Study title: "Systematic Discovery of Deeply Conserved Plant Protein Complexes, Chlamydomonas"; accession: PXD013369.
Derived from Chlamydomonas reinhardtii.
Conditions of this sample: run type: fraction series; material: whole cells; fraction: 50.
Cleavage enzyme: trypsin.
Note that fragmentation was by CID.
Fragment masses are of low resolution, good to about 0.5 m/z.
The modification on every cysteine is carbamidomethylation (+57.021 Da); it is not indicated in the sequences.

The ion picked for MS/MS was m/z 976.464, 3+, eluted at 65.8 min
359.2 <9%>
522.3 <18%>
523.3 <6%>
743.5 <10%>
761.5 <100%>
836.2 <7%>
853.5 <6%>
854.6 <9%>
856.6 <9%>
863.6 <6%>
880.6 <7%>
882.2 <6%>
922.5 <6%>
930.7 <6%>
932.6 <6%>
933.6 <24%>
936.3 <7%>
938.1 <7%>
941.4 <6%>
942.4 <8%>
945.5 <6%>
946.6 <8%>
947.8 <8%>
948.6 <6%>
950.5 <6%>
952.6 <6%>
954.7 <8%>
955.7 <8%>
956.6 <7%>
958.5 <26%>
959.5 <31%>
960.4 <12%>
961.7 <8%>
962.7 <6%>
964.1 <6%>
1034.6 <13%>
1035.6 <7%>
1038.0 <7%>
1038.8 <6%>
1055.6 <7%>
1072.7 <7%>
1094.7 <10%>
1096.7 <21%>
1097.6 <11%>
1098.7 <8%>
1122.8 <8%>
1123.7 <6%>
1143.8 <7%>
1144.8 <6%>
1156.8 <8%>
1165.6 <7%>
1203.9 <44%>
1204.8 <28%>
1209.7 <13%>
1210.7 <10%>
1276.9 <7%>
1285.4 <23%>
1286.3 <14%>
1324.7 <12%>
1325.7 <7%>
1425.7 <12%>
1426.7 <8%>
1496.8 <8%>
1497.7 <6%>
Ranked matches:
#1 VIENANVIMATYQDEAMGDIQVYPDK	high, 90%
Calculated monoisotopic mass: 2926.3729 Da | Intensity explained: 30% | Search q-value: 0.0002 | Protein: Elongation factor Tu, chloroplastic (CHLRE_12g516200v5, A8JHX9) | Protein positions: 181-206 | Taxon: Chlamydomonas reinhardtii
Matched peaks: 1203.9 is b22^2, 959.5 is y8-H2O, 1285.4 is b23^2, 522.3 is y4, 1034.6 is y9, 960.4 is y8-H2O isotope, 1324.7 is b24-H2O^2, 1094.7 is y19^2, 359.2 is y3, 1156.8 is b11, 1038.0 is y18^2, 1035.6 is y9 isotope, 1165.6 is y10, 1055.6 is b10, 853.5 is b8, 523.3 is y4 isotope, 882.2 is b16^2